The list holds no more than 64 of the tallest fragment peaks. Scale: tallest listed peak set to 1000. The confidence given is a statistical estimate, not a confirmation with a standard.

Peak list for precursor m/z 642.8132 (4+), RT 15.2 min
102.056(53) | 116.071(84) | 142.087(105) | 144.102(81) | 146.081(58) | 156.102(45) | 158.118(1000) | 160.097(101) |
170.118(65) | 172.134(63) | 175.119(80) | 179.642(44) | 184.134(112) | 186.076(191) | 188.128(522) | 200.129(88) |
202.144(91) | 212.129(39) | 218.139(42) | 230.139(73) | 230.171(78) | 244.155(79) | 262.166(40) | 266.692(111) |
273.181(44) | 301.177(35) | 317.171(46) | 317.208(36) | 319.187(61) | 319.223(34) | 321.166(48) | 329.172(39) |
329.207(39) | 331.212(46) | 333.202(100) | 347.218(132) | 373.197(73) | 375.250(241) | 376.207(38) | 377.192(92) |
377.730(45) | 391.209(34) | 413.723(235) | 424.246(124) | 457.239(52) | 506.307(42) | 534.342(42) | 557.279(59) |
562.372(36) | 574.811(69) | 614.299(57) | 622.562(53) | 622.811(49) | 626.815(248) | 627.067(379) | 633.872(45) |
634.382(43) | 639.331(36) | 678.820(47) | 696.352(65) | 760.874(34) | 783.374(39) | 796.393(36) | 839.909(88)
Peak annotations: 175.119 y1 +R | 266.692 y2++ +K[TMT6plex] | 331.212 y3++ +E | 424.246 y5++ +GE | 574.811 y8++ +TAE | 639.331 y9++ +E | 696.352 y10++ +N | 760.874 y11++ +E | 796.393 y12++ +A | 839.909 y13++ +S | 626.815 precursor-CH4SO++++ | 102.056 immonium E | 230.171 intact tag | 627.067 precursor-CH4SO++++ iso1
Possible identities:
#1 [TMT6plex]-RM[Oxidation]QNDSAENETAEGEEK[TMT6plex]R | probable
PTMs: a TMT 6/10/11-plex tag on the N-terminus, oxidation on M2 and a TMT 6/10/11-plex tag on K17; Formula: C96[13C]8H172N30[15N]2O41S; Monoisotopic mass: 2567.2288 Da; Intensity explained: 23%; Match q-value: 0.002; Source protein: Caldesmon 1 (Cald1, E9QA15); Position in protein: 136-153; Organism: Mus musculus

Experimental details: The sample analysed here came from Mus musculus. Recorded for this sample: strain: C57BL/6 background; material: tibialis anterior muscle; health: mixed: healthy and Duchenne muscular dystrophy models; multiplexed genotypes: wild type, mdx, mdx52 (3 mice each); fraction: IEF fraction 48. Digest: trypsin. The instrument was Q Exactive, and the fragmentation method was HCD.